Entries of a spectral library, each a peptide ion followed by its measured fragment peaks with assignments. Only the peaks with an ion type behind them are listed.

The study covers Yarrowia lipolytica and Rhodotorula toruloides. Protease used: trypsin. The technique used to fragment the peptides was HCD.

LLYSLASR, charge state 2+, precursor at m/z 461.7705
<peaks>
136.075: 15% "Y immonium"
175.118: 4% "y(1)"
199.179: 52% "a(2)"
223.106: 2% "YS-CO internal"
227.174: 21% "b(2)"
251.101: 3% "YS internal"
262.150: 3% "y(2)"
316.162: 2% "y(3)-NH3"
333.187: 6% "y(3)"
339.681: 1% "y(6)-H2O 2+"
348.685: 3% "y(6) 2+"
446.271: 9% "y(4)"
533.303: 33% "y(5)"
678.357: 5% "y(6)-H2O"
679.342: 2% "y(6)-NH3"
696.366: 100% "y(6)"
809.449: 13% "y(7)"
</peaks>
Match probability: 0.99

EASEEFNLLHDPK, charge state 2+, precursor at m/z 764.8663
<peaks>
129.102: 7% "y(1)-H2O"
147.112: 6% "y(1)"
173.091: 9% "a(2)"
183.076: 6% "b(2)-H2O"
189.086: 3% "SE-CO internal"
199.071: 4% "SE-H2O internal"
201.086: 6% "b(2)"
217.081: 8% "SE internal"
226.154: 11% "y(2)-H2O"
244.165: 100% "y(2)"
253.093: 7% "HD internal"
270.108: 6% "b(3)-H2O"
288.118: 4% "b(3)"
328.113: 3% "SEE-H2O internal"
346.125: 6% "SEE internal"
359.192: 8% "y(3)"
366.177: 4% "LHD internal"
399.152: 4% "b(4)-H2O"
496.251: 15% "y(4)"
528.192: 5% "b(5)-H2O"
609.335: 11% "y(5)"
664.827: 13% "y(11) 2+"
700.346: 3% "y(12) 2+"
722.415: 7% "y(6)"
755.861: 31% "precursor-H2O 2+"
836.460: 14% "y(7)"
902.386: 6% "b(8)-H2O"
920.398: 4% "b(8)"
983.527: 20% "y(8)"
1094.568: 3% "y(9)-H2O"
1112.566: 15% "y(9)"
1170.542: 7% "b(10)"
1241.604: 8% "y(10)"
1267.553: 25% "b(11)-H2O"
1285.564: 58% "b(11)"
1328.637: 11% "y(11)"
</peaks>
Match probability: 0.99

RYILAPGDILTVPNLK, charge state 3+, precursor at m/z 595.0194
<peaks>
147.112: 1% "y(1)"
155.081: 1% "PG internal"
173.128: 1% "TV-CO internal"
187.144: 1% "LT-CO internal"
197.128: 1% "VP internal"
199.180: 1% "IL-CO internal"
201.123: 3% "TV internal"
212.102: 5% "PN internal"
215.138: 2% "LT internal"
227.174: 1% "IL internal"
260.196: 2% "y(2)"
270.108: 29% "PGD internal"
325.187: 6% "PNL internal"
341.145: 3% "APGD internal"
374.239: 1% "y(3)"
383.192: 4% "PGDI internal"
383.744: 3% "y(7)-H2O 2+"
392.749: 3% "y(7) 2+"
433.255: 2% "b(3)"
440.287: 2% "y(8)-H2O 2+"
443.742: 6% "b(8) 2+"
453.282: 2% "y(4)-H2O"
454.266: 2% "y(4)-NH3"
471.292: 62% "y(4)"
496.276: 2% "PGDIL internal"
500.284: 4% "b(9) 2+"
518.345: 1% "a(4)"
546.339: 10% "b(4)"
556.827: 2% "b(10) 2+"
570.360: 18% "y(5)"
574.836: 5% "y(11)-H2O 2+"
583.842: 8% "y(11) 2+"
589.016: 5% "precursor-H2O 3+"
589.376: 6% "a(5)"
598.345: 3% "b(11)-H2O 2+"
607.349: 4% "b(11) 2+"
617.376: 63% "b(5)"
619.366: 1% "y(12) 2+"
671.408: 66% "y(6)"
766.480: 6% "y(7)-H2O"
771.449: 4% "b(7)"
784.491: 43% "y(7)"
879.566: 1% "y(8)-H2O"
886.476: 100% "b(8)"
897.574: 3% "y(8)"
999.558: 52% "b(9)"
1012.599: 2% "y(9)"
1069.620: 3% "y(10)"
1112.644: 3% "b(10)"
1166.673: 2% "y(11)"
1195.678: 5% "b(11)-H2O"
1213.680: 1% "b(11)"
</peaks>
Match probability: 0.99

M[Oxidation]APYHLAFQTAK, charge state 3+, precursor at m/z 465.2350
<peaks>
110.070: 20% "H immonium"
120.080: 13% "F immonium"
129.101: 18% "y(1)-H2O"
130.085: 13% "y(1)-NH3"
136.074: 12% "Y immonium"
147.112: 15% "y(1)"
155.080: 24% "b(2)-CH4SO"
191.084: 41% "a(2)"
392.544: 16% "y(10) 3+"
443.902: 100% "precursor-CH4SO 3+"
447.257: 12% "y(4)"
458.256: 37% "y(8) 2+"
552.255: 26% "b(5)-CH4SO"
588.314: 61% "y(10) 2+"
594.322: 28% "y(5)"
665.360: 55% "y(6)"
778.445: 31% "y(7)"
915.506: 19% "y(8)"
</peaks>
Match probability: 0.99

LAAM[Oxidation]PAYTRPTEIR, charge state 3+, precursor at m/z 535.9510
<peaks>
136.075: 1% "Y immonium"
157.132: 10% "a(2)"
175.118: 2% "y(1)"
185.127: 11% "b(2)"
219.078: 5% "AM[Oxidation] internal"
256.164: 9% "b(3)"
288.202: 9% "y(2)"
290.116: 1% "AAM[Oxidation] internal"
403.199: 5% "b(4)"
450.898: 5% "y(11) 3+"
474.576: 2% "y(12) 3+"
498.257: 1% "y(13) 3+"
514.618: 9% "precursor-CH4SO 3+"
518.283: 3% "y(8) 2+"
553.801: 2% "y(9) 2+"
593.812: 2% "y(10)-NH3 2+"
602.326: 100% "y(10) 2+"
615.344: 1% "y(5)"
643.844: 5% "y(11)-CH4SO 2+"
675.844: 16% "y(11) 2+"
679.363: 25% "y(12)-CH4SO 2+"
711.362: 46% "y(12) 2+"
714.882: 13% "y(13)-CH4SO 2+"
746.881: 27% "y(13) 2+"
</peaks>
Match probability: 0.99